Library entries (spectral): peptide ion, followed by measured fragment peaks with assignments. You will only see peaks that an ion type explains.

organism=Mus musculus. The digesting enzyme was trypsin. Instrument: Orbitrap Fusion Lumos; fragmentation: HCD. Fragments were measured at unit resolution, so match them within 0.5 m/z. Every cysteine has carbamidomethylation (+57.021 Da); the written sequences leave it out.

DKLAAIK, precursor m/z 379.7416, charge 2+
m/z=612.3 relInt=3.4 assignment=b6
m/z=516.3 relInt=20.3 assignment=y5 isotope
m/z=515.3 relInt=63.8 assignment=y5
m/z=500.2 relInt=6.4 assignment=b5 isotope
m/z=499.3 relInt=20.1 assignment=b5
m/z=482.3 relInt=5.5 assignment=b5-NH3
m/z=428.3 relInt=6.3 assignment=b4
m/z=403.2 relInt=6.8 assignment=y4 isotope
m/z=402.3 relInt=36.3 assignment=y4
m/z=358.1 relInt=3.7 assignment=b3 isotope
m/z=357.2 relInt=11.3 assignment=b3
m/z=339.2 relInt=11.3 assignment=b3-H2O
m/z=331.2 relInt=15.2 assignment=y3
m/z=322.3 relInt=23.5 assignment=y6++
m/z=260.2 relInt=19.0 assignment=y2
m/z=244.1 relInt=14.8 assignment=b2
m/z=226.2 relInt=25.1 assignment=b2-H2O
m/z=147.1 relInt=49.8 assignment=y1
m/z=129.1 relInt=100.0 assignment=y1-H2O
Match probability: 99%

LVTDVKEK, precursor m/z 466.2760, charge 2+
m/z=819.4 relInt=8.0 assignment=y7 isotope
m/z=818.4 relInt=16.0 assignment=y7
m/z=720.3 relInt=36.8 assignment=y6 isotope
m/z=719.4 relInt=100.0 assignment=y6
m/z=701.3 relInt=6.0 assignment=y6-H2O
m/z=619.4 relInt=6.0 assignment=y5 isotope
m/z=618.3 relInt=13.0 assignment=y5
m/z=504.4 relInt=5.4 assignment=y4 isotope
m/z=503.3 relInt=20.2 assignment=y4
m/z=485.2 relInt=3.8 assignment=y4-H2O
m/z=457.5 relInt=17.3 assignment=precursor-H2O++
m/z=429.3 relInt=4.0 assignment=b4
m/z=409.9 relInt=10.0 assignment=y7++
m/z=405.3 relInt=3.0 assignment=y3 isotope
m/z=404.2 relInt=8.7 assignment=y3
m/z=360.3 relInt=9.5 assignment=y6++
m/z=276.1 relInt=5.3 assignment=y2
m/z=258.2 relInt=3.9 assignment=y2-H2O
m/z=213.1 relInt=25.8 assignment=b2
m/z=185.2 relInt=89.1 assignment=a2
m/z=147.1 relInt=9.6 assignment=y1
m/z=129.1 relInt=29.4 assignment=y1-H2O
Match probability: 99%

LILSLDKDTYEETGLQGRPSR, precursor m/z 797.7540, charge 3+
m/z=1026.6 relInt=13.3 assignment=y18++
m/z=983.1 relInt=10.7 assignment=y17++
m/z=926.7 relInt=58.2 assignment=y16++
m/z=898.5 relInt=4.6 assignment=b8
m/z=869.1 relInt=57.6 assignment=y15++
m/z=805.1 relInt=32.7 assignment=y14++
m/z=783.5 relInt=5.9 assignment=b7
m/z=760.1 relInt=23.7 assignment=y20+++
m/z=747.5 relInt=33.8 assignment=y13++
m/z=722.6 relInt=100.0 assignment=y19+++
m/z=700.5 relInt=4.4 assignment=y6
m/z=684.9 relInt=53.5 assignment=y18+++
m/z=486.3 relInt=10.8 assignment=y9++
m/z=427.2 relInt=7.6 assignment=b4
m/z=359.1 relInt=6.6 assignment=y3
m/z=340.2 relInt=6.1 assignment=b3
m/z=227.1 relInt=43.9 assignment=b2
m/z=199.2 relInt=56.9 assignment=a2
m/z=175.1 relInt=4.1 assignment=y1
Match probability: 99%

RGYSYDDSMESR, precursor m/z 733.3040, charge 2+
m/z=945.4 relInt=13.1 assignment=b8 isotope
m/z=944.5 relInt=17.0 assignment=b8
m/z=858.3 relInt=30.6 assignment=b7 isotope
m/z=857.3 relInt=100.0 assignment=b7
m/z=840.2 relInt=25.0 assignment=b7-NH3
m/z=743.2 relInt=22.1 assignment=b6 isotope
m/z=742.2 relInt=40.3 assignment=b6
m/z=627.3 relInt=14.6 assignment=b5
m/z=610.1 relInt=22.1 assignment=y5 isotope
m/z=609.3 relInt=92.5 assignment=y5
m/z=464.1 relInt=13.6 assignment=b4
m/z=391.1 relInt=13.9 assignment=y3
m/z=262.1 relInt=89.2 assignment=y2
m/z=245.2 relInt=31.6 assignment=y2-NH3
m/z=244.2 relInt=14.7 assignment=y2-H2O
m/z=175.2 relInt=65.3 assignment=y1
m/z=158.1 relInt=19.6 assignment=y1-NH3
m/z=129.2 relInt=33.8 assignment=a1
Match probability: 99%

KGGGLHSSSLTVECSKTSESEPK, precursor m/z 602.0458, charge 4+
m/z=928.7 relInt=20.8 assignment=y17++
m/z=885.1 relInt=23.8 assignment=y16++
m/z=841.6 relInt=24.6 assignment=y15++
m/z=798.1 relInt=20.1 assignment=y14++
m/z=778.3 relInt=9.2 assignment=y7 isotope
m/z=777.3 relInt=22.2 assignment=y7
m/z=760.1 relInt=100.0 assignment=y22+++
m/z=741.5 relInt=39.1 assignment=y13++
m/z=676.2 relInt=6.9 assignment=y6
m/z=637.4 relInt=9.5 assignment=b7
m/z=589.1 relInt=18.8 assignment=y5
m/z=550.2 relInt=8.8 assignment=b6
m/z=522.3 relInt=15.6 assignment=a6
m/z=513.4 relInt=16.7 assignment=b11++
m/z=504.4 relInt=25.2 assignment=b11-H2O++
m/z=460.2 relInt=7.4 assignment=y4
m/z=413.2 relInt=10.7 assignment=b5
m/z=319.3 relInt=19.4 assignment=b7++
m/z=275.8 relInt=26.3 assignment=b6++
m/z=244.2 relInt=52.9 assignment=y2
m/z=147.1 relInt=7.2 assignment=y1
m/z=129.1 relInt=35.1 assignment=y1-H2O
m/z=110.1 relInt=10.4 assignment=imm H
Match probability: 99%